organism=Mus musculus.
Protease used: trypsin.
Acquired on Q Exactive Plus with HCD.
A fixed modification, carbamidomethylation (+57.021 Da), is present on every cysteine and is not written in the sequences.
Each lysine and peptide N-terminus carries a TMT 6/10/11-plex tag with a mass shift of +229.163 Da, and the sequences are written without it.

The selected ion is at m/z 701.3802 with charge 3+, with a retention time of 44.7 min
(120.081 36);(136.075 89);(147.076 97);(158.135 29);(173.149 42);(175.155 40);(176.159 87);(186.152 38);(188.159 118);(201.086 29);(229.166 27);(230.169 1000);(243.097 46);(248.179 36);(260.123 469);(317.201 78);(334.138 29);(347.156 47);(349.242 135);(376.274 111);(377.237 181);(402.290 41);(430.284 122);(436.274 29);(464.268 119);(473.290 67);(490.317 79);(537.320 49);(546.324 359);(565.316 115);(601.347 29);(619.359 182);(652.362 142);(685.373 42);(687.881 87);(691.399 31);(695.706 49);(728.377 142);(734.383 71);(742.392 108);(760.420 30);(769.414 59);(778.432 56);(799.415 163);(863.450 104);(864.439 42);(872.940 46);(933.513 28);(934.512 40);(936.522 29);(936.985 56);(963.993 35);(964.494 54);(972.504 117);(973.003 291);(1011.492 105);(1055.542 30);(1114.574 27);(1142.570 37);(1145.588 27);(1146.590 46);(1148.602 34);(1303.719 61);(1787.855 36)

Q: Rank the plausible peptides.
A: FSTYAPDKDENK (confident)

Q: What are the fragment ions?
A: 376.274 y1, 490.317 y2, 619.359 y3, 734.383 y4, 546.324 y5^2, 1303.719 y7, 652.362 y7^2, 687.881 y8^2, 769.414 y9^2, 863.450 y11^2, 377.237 b1, 464.268 b2, 565.316 b3, 728.377 b4, 799.415 b5, 1011.492 b7, 742.392 b9^2, 473.290 y2-NH3, 601.347 y3-H2O, 349.242 a1, 436.274 a2, 537.320 a3, 695.706 precursor-NH3^3, 685.373 internal PDKD, 120.081 immonium F, 136.075 immonium Y, 230.169 tag ion

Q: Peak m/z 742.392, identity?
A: m/z 742.392 is due to b9^2, that is, the first 9 residues (FSTYAPDKD), charge 2+.